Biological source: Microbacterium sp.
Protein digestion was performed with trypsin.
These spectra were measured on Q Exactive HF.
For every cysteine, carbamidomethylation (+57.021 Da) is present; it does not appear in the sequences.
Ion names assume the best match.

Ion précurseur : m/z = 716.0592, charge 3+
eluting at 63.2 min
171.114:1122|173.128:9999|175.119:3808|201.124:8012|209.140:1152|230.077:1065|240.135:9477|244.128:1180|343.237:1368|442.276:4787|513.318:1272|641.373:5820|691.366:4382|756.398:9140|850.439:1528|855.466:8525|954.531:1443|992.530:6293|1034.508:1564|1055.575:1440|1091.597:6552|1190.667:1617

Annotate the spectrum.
{"175.119": "y1 +R", "442.276": "y4 +PIG", "513.318": "y5 +A", "641.373": "y6 +Q", "756.398": "y7 +D", "855.466": "y8 +V", "992.530": "y9 +H", "1091.597": "y10 +V", "1190.667": "y11 +V", "201.124": "b2 +VT", "1055.575": "b10", "240.135": "b3-H2O", "173.128": "a2", "171.114": "int(GL)", "230.077": "int(DN)", "244.128": "int(DK)"}

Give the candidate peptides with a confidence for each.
{"VTGLDNLDKVVHVDQAPIGR": "99%"}